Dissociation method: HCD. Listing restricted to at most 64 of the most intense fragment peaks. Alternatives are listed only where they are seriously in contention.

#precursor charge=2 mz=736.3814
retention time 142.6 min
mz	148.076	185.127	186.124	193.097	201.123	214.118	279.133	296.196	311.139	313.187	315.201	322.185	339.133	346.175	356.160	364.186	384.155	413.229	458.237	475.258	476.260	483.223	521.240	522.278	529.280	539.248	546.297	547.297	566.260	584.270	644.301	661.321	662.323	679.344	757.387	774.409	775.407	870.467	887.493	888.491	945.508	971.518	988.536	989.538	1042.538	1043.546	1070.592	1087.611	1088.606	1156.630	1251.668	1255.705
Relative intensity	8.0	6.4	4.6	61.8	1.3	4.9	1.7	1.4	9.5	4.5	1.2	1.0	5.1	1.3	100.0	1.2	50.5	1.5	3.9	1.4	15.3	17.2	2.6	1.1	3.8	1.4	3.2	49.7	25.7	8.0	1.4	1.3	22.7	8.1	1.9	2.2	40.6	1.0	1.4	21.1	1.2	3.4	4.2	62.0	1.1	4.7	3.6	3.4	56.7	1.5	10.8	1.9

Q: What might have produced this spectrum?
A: YGYVTILN[Deamidated]GSDIR
Est. probability: 0.90

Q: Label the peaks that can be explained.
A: y5 547.297, y6 662.323, y7 775.407, y8 888.491, y9 989.538, y10 1088.606, y11 1251.668, b3 384.155, b4 483.223, b5 584.270, y5-H2O 529.280, y6-H2O 644.301, y7-H2O 757.387, y8-H2O 870.467, y9-H2O 971.518, y10-H2O 1070.592, b5-H2O 566.260, b6-H2O 679.344, a2 193.097, a3 356.160

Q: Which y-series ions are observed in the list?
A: y5, y6, y7, y8, y9, y10 and y11.

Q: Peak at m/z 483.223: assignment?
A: The signal at m/z 483.223 corresponds to b4, namely the first 4 residues (YGYV), charge 1+.

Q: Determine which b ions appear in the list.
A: b3, b4 and b5.